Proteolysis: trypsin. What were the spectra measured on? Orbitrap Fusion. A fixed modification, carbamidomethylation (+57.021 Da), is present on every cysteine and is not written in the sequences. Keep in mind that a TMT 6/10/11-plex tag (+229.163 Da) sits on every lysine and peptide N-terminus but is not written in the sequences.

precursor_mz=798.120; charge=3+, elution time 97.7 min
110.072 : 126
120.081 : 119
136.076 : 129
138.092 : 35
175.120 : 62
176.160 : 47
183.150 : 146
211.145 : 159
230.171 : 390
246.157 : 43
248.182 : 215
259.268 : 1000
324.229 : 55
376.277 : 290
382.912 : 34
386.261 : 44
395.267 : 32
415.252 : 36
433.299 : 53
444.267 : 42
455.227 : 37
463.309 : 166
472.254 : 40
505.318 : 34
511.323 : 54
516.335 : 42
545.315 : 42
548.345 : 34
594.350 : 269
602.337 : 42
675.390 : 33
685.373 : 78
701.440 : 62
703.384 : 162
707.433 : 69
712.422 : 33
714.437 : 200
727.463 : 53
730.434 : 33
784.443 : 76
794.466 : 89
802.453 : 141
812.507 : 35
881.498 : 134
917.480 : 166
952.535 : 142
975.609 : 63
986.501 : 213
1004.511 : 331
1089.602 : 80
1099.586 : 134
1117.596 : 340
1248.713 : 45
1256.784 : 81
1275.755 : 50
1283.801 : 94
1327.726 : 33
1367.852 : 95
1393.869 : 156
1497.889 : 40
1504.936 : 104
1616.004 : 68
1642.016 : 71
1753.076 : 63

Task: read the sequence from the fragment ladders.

Precursor record: m/z 798.120 | charge 3+ | neutral mass 2391.338 Da.

y series, C-terminal end first, starting from the mass of water plus a proton (19.018):
y1 376.277: +357.259 = K(+229.16)
y2 463.309: +87.032 = S
y3 594.350: +131.041 = M
y4 707.433: +113.083 = L/I
y5 794.466: +87.033 = S
y6 881.498: +87.032 = S
y7 952.535: +71.037 = A
y ion 1275.755: +323.220 = a gap, left open
From the last y ion up to MH+: 1116.59 = a gap, left open

Reading the b ions from the N-terminus, with a proton (1.007) as the start:
b2 444.267: +443.260 = a gap consistent with D + V, after taking off the terminal +229.16
b3 545.315: +101.048 = T
b4 602.337: +57.022 = G
b5 703.384: +101.047 = T
b6 802.453: +99.069 = V
b7 917.480: +115.027 = maybe D
b8 1004.511: +87.031 = S
b9 1117.596: +113.085 = L/I
b11 1327.726: +210.130 = a gap consistent with L/I + P

Across the two ladders, b 1327.726 to the complement of y 952.535: 113.09 = L/I

Together the steps give {443.260}TGTV{115.027}SL{210.130}LASSLMSK, with each open stretch written as its mass. Read L as L or I.

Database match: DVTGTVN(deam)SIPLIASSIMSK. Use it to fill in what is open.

The gap of 443.260 is (tmt)-DV, calculated 443.258.
The gap of 115.027 is N(deam), calculated 115.027.
The gap of 210.130 is PL, calculated 210.137.
The whole peptide comes to 2391.334 Da, against 2391.338 measured.

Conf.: very strong, 99%
Labelled peaks: 183.150 internal IP-CO | 211.145 internal IP | 230.171 cleaved tag | 324.229 internal IPL | 376.277 y1 | 395.267 internal PLIA | 444.267 b2 | 463.309 y2 | 545.315 b3 | 594.350 y3 | 602.337 b4 | 675.390 a5 | 685.373 b5-H2O | 703.384 b5 | 707.433 y4 | 784.443 b6-H2O | 794.466 y5 | 802.453 b6 | 881.498 y6 | 917.480 b7 | 952.535 y7 | 986.501 b8-H2O | 1004.511 b8 | 1089.602 a9 | 1099.586 b9-H2O | 1117.596 b9 | 1275.755 y10 | 1327.726 b11